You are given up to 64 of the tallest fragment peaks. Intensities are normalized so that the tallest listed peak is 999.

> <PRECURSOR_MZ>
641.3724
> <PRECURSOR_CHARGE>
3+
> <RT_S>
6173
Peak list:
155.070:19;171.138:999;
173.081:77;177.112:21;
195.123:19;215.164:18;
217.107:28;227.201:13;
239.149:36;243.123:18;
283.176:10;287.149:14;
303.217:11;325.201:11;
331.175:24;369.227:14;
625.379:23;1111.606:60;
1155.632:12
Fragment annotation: none
Best hit: GTGGAFVLVLYDEIKKVL - 0.60
Neutral mass: 1921.095 Da

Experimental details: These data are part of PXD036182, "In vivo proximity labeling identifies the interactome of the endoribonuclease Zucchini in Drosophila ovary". Sampled organism(s): Drosophila melanogaster. Sample details: material: ovary; genotype: transgenic Zucchini-TurboID; treatment: bait: Zucchini-TurboID; extract: streptavidin-enriched biotinylated peptides. The proteins had been digested by trypsin. Precursors were fragmented using HCD; instrument: Orbitrap Eclipse.